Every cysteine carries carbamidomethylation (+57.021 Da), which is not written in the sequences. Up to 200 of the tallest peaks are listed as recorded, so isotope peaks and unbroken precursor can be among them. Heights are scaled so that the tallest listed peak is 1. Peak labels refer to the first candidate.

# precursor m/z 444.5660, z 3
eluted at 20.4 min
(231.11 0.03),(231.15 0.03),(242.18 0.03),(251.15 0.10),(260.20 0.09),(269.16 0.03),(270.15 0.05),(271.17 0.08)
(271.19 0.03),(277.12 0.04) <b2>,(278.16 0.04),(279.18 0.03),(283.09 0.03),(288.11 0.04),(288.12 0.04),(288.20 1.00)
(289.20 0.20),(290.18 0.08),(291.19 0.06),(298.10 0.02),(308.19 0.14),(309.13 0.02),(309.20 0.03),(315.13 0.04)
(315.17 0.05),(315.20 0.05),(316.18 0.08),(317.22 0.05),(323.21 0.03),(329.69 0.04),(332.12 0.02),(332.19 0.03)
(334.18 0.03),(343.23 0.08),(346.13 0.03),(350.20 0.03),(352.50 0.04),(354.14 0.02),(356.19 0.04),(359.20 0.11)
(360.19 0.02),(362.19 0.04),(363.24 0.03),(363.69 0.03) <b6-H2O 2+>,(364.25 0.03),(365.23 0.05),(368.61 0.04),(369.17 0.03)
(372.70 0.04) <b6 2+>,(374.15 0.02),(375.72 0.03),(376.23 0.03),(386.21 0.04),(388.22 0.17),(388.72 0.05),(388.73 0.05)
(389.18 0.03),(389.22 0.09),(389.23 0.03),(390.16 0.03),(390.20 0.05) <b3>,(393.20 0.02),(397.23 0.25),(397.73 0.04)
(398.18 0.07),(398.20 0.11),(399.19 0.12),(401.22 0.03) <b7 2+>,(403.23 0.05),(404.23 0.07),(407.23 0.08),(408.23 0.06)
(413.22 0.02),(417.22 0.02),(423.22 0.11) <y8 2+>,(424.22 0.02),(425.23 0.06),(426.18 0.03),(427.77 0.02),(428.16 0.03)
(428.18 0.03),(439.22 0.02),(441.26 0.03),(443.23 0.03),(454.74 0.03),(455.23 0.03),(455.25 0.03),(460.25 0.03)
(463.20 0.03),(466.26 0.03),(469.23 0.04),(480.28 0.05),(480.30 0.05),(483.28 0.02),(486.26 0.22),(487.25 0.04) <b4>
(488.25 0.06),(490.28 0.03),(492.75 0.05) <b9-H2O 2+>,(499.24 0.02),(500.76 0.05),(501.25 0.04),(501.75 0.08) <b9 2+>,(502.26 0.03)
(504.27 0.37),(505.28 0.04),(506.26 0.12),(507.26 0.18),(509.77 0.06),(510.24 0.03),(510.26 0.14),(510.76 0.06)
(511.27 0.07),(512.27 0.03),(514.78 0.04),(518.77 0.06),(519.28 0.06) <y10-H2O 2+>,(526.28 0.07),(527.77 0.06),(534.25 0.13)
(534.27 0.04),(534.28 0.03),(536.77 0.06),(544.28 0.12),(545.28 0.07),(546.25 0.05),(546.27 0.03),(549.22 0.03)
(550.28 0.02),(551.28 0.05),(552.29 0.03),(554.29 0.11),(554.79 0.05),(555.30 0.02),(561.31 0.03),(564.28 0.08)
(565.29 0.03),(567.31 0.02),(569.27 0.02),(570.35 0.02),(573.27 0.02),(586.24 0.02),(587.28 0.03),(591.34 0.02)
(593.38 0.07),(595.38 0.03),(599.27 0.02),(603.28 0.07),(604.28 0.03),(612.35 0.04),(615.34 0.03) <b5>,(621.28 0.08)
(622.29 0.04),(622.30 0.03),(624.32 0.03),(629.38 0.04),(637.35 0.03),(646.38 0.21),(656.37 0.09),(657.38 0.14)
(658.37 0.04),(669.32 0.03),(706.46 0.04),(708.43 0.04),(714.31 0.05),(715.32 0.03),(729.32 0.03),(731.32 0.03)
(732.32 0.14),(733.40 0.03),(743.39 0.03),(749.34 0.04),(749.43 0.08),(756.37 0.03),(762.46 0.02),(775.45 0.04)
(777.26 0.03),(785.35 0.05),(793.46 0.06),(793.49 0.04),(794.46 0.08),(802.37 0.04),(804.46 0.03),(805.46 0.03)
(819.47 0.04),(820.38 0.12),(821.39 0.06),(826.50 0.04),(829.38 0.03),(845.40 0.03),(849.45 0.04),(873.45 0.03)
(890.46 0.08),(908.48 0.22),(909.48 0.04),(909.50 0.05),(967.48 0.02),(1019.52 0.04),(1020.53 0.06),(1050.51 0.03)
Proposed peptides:
  EFLPKEGNSTLP, fairly confident
PTMs: none; Molecular formula: C60H94N14O20; Theoretical neutral mass: 1330.6769 Da; Precursor mass error: -0.5 ppm; Share of listed intensity explained: 5%; Bond coverage: 7 of 11; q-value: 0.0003; Order taken from the database: E1-F2, N8-S9, T10-P12

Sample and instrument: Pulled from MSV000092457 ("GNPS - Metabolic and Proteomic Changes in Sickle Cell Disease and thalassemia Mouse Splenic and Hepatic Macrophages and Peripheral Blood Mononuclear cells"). Sample from Mus musculus. Conditions of this sample: material: spleen macrophages; health: beta-thalassemia; genotype: Hbbth3/+ (heterozygous beta1/beta2 globin deletion). Proteins were subjected to digestion with trypsin. MS/MS acquired on timsTOF Pro 2.